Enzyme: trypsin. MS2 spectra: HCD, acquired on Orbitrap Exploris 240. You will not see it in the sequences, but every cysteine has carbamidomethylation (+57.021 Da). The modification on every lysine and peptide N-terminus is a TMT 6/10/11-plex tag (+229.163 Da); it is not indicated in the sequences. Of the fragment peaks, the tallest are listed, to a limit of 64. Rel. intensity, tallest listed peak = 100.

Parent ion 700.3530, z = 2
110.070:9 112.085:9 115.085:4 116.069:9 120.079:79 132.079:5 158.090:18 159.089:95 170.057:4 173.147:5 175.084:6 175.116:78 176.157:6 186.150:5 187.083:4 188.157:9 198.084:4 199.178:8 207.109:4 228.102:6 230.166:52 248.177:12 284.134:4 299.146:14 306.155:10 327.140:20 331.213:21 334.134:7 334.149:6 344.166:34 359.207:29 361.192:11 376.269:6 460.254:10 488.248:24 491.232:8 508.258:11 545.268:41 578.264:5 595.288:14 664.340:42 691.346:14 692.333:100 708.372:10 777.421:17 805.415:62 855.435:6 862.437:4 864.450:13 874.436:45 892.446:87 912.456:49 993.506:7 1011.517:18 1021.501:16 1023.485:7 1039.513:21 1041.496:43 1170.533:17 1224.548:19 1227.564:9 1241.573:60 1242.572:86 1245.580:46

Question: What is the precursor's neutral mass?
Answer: Computed: 1398.691 Da. Method: (m/z − 1.00728) × 2.

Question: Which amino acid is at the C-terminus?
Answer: Arginine [R].

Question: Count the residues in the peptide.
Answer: A total of 9 residues.

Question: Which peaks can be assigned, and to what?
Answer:
175.116,y1
361.192,y2
508.258,y3
595.288,y4
708.372,y5
855.435,y6
912.456,y7
1041.496,y8
359.207,b1
488.248,b2
545.268,b3
692.333,b4
805.415,b5
892.446,b6
1039.513,b7
158.090,y1-NH3
344.166,y2-NH3
491.232,y3-NH3
578.264,y4-NH3
1023.485,y8-H2O
874.436,b6-H2O
1021.501,b7-H2O
331.213,a1
460.254,a2
664.340,a4
777.421,a5
864.450,a6
1011.517,a7
691.346,p-H2O++
306.155,FW-CO internal
334.134,Q[+0.9840]GF internal
334.149,FW internal
112.085,imm R-NH3
120.079,imm F
159.089,imm W
230.166,intact tag

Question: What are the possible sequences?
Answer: EQ[+0.9840]GFLSFWR
ID confidence: 0.99

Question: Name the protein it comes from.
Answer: ADP/ATP translocase 1 (Slc25a4, P48962), residues 64 to 72.

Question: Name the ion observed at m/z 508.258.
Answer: That's y3 at m/z 508.258, in other words the last 3 residues (FWR), charge 1+.

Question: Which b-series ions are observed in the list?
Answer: b1, b2, b3, b4, b5, b6 and b7.

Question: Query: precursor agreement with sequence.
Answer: The m/z calculates to 700.3640, so the error is -15.7 ppm.